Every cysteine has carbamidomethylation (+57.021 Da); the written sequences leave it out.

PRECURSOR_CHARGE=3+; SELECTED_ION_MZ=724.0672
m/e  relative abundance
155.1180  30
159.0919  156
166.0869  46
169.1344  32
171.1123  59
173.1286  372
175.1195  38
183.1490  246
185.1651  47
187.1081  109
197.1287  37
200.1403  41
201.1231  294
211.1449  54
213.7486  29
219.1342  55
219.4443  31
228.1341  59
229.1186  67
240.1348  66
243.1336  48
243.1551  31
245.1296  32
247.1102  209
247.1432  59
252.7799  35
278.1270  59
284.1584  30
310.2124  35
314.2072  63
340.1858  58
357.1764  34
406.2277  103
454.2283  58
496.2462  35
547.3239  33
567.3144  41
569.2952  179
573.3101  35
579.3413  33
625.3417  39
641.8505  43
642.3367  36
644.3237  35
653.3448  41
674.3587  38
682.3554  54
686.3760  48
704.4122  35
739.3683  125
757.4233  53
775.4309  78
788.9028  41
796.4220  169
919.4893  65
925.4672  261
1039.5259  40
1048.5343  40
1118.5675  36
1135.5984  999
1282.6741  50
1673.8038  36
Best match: SLLYGLGALFPIENIYSATK (probable, 90%)
Share of listed intensity explained: 63%
Bonds covered: 9 of 19
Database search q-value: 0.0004
Stretches of unproven order: S1-L2, Y4-A8, P11-I12, N14-I15, S17-K20
Peak identities: 171.1123 is internal-GL | 173.1286 is a2 | 183.1490 is internal-PI-CO | 200.1403 is internal-NI-CO | 201.1231 is b2 | 211.1449 is internal-PI | 228.1341 is internal-NI | 243.1336 is internal-IE | 245.1296 is internal-FP | 314.2072 is b3 | 340.1858 is internal-PIE | 357.1764 is internal-IEN | 406.2277 is y4 | 454.2283 is y8-H2O++ | 567.3144 is internal-PIENI | 569.2952 is y5 | 686.3760 is b7-H2O | 757.4233 is b8-H2O | 775.4309 is b8 | 796.4220 is y7 | 925.4672 is y8 | 1118.5675 is y10-NH3 | 1135.5984 is y10 | 1282.6741 is y11

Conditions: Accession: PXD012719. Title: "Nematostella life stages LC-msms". Organism of origin: Nematostella vectensis. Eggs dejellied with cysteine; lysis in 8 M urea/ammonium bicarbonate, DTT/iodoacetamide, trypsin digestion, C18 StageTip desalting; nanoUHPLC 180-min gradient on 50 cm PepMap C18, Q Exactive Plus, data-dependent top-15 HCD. Proteolysis: trypsin. The software merged each recognised isotope cluster into one peak at charge 1.